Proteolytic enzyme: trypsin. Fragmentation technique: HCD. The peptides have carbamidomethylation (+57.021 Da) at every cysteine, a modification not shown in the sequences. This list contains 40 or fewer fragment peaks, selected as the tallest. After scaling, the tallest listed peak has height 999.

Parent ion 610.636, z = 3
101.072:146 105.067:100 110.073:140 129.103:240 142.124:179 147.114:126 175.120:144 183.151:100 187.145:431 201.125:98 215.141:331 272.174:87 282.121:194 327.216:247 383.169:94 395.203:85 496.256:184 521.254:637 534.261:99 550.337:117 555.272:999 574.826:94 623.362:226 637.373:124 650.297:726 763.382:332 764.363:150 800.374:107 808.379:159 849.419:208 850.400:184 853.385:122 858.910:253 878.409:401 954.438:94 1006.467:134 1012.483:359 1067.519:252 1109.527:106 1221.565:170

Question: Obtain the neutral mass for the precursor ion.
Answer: M = (m/z − 1.00728) × 3 = 1828.886 Da.

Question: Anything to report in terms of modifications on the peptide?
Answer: No, there is none to report.

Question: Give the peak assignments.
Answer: 101.072 is Imm-Q; 110.073 is Imm-H; 175.120 is y1; 187.145 is a2; 201.125 is int LS; 215.141 is b2; 282.121 is int SGH; 383.169 is int TSGH; 496.256 is b5; 521.254 is y4; 534.261 is b10++; 650.297 is y5; 763.382 is y6; 808.379 is y14++; 850.400 is y15-NH3++; 858.910 is y15++; 878.409 is y7; 1006.467 is y8; 1067.519 is b10; 1221.565 is y10

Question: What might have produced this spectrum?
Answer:
1) ITSGHLSQQDLESQMR (prob. 0.99)